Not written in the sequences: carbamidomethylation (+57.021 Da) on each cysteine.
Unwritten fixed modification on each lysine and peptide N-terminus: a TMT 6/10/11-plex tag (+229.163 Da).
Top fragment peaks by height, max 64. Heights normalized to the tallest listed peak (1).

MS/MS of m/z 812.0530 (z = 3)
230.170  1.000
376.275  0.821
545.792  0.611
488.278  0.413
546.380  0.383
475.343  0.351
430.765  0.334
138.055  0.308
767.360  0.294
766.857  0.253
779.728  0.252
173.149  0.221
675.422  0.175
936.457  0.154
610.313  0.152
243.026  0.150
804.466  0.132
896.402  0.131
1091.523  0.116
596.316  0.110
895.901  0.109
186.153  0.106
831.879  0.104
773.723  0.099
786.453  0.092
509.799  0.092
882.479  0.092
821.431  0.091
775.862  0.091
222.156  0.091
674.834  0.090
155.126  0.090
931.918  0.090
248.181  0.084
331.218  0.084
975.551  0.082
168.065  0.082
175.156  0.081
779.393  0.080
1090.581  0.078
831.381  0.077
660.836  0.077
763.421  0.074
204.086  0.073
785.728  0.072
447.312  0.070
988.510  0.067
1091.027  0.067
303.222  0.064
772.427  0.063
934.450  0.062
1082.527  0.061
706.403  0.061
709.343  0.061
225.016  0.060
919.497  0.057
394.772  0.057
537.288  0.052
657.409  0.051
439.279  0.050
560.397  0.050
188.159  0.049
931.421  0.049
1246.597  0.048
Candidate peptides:
* TKGDDDEES[Phospho]DEEAVK - 99%
Modifications: phosphorylation on S9; Elemental formula: C89[13C]12H164N20[15N]3O43P; Calculated mass: 2433.1405 Da; Precursor mass error: -1.4 ppm; Bond coverage: 12 of 14; Species: Homo sapiens; Specificity: one end was not made by the enzyme; Residues the ladder does not order: K2-D4
Assignments: 230.170 [intact tag], 303.222 [a1], 331.218 [b1], 376.275 [y1], 430.765 [b4 2+], 475.343 [y2], 488.278 [b5 2+], 545.792 [b6 2+], 546.380 [y3], 610.313 [b7 2+], 657.409 [y4-H2O], 674.834 [b8 2+], 675.422 [y4], 709.343 [b9-H3PO4 2+], 766.857 [b10-H3PO4 2+], 767.360 [b10-H3PO4 2+ M+1], 779.393 [precursor-H3PO4 3+], 786.453 [y5-H2O], 804.466 [y5], 831.381 [b11-H3PO4 2+], 831.879 [b11-H3PO4 2+ M+1], 895.901 [b12-H3PO4 2+], 896.402 [b12-H3PO4 2+ M+1], 919.497 [y6], 931.421 [b13-H3PO4 2+], 931.918 [b13-H3PO4 2+ M+1], 975.551 [b5], 988.510 [y7-H3PO4], 1090.581 [b6], 1246.597 [y9-H3PO4]

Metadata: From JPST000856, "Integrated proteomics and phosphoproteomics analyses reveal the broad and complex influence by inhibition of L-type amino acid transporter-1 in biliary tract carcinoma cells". The sample was obtained from Homo sapiens. Sample details: strain: HuCCT1; material: biliary tract cancer cells; extract: IMAC phosphopeptide enrichment. The enzyme used for digestion was trypsin. Measured on Q Exactive.